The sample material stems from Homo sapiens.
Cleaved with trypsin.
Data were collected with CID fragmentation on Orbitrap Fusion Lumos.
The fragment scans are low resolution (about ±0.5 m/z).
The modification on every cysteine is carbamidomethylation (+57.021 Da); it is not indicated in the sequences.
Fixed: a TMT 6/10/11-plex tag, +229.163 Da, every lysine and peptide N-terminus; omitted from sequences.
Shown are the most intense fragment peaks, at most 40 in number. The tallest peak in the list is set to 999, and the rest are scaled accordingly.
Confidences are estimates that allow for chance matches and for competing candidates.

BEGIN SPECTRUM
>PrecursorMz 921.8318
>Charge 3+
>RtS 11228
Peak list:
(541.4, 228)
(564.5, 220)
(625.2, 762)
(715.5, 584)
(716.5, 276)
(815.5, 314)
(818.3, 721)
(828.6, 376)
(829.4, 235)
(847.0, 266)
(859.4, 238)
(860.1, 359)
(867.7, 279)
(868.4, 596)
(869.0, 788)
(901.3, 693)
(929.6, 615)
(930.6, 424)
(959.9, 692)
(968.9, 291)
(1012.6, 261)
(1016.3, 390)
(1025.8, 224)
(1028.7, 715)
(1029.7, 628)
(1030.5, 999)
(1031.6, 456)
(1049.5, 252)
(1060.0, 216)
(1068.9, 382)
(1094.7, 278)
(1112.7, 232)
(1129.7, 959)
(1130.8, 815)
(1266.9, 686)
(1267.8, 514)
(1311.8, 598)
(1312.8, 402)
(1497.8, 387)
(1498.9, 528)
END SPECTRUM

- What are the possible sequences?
  WQEAASQPALWHTVTLSSPLVGR (0.99)

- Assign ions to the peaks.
  541.4 y5, 715.5 y7, 828.6 y8, 929.6 y9, 1028.7 y10, 1129.7 y11, 867.7 y16^2+, 815.5 b5, 1030.5 b7, 564.5 b8^2+, 1311.8 b10, 1497.8 b11, 818.3 b12^2+, 868.4 b13^2+, 968.9 b15^2+, 1068.9 b17^2+, 1012.6 b7-H2O, 1060.0 b17-H2O^2+ or b17-NH3^2+, 1266.9 b21^2+ or y12, 829.4 y8 iso1, 930.6 y9 iso1, 1031.6 b7 iso1, 1130.8 y11 iso1, 1312.8 b10 iso1

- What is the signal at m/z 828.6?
  mz=828.6; ion=y8; description=the last 8 residues (LSSPLVGR), charge 1+

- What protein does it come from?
  F-box/LRR-repeat protein 6 (FBXL6, Q8N531), residues 147 to 169.

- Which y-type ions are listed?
  y5, y7, y8, y9, y10, y11 and y16.